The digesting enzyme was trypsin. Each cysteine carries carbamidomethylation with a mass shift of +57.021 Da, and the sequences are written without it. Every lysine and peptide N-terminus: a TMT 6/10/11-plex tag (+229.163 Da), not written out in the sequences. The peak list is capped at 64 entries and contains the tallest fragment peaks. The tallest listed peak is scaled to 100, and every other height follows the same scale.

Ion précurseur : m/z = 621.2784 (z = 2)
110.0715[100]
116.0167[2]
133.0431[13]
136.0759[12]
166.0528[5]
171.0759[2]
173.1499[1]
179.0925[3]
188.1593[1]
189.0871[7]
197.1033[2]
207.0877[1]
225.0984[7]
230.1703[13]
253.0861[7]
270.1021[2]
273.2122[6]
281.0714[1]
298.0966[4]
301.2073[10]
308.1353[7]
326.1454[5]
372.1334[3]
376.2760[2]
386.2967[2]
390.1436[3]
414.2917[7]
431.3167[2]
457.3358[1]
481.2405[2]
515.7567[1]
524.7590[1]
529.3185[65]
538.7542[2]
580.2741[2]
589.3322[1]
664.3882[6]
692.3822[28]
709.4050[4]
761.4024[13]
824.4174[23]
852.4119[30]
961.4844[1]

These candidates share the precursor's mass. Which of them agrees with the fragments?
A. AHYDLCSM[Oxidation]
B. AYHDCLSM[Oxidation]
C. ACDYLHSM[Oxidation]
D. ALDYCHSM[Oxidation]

Option D. In terms of matched b and y ions, the counts are 4 for A, 4 for B, 6 for C and 9 for D.

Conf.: 0.99
Fragment matches:
| m/z | ion |
|---|---|
| 166.0528 | y1 +M[Oxidation] |
| 253.0861 | y2 +S |
| 390.1436 | y3 +H |
| 301.2073 | b1 +A |
| 414.2917 | b2 +L |
| 529.3185 | b3 +D |
| 692.3822 | b4 +Y |
| 852.4119 | b5 +C |
| 538.7542 | b7^2+ +HS |
| 189.0871 | y2-CH4SO |
| 326.1454 | y3-CH4SO |
| 372.1334 | y3-H2O |
| 273.2122 | a1 |
| 386.2967 | a2 |
| 664.3882 | a4 |
| 824.4174 | a5 |
| 197.1033 | internal-HS-CO |
| 207.0877 | internal-HS-H2O |
| 225.0984 | internal-HS |
| 270.1021 | internal-CH-CO |
| 298.0966 | internal-CH |
| 110.0715 | immonium H |
| 133.0431 | immonium C(cam) |
| 136.0759 | immonium Y |
| 230.1703 | intact tag |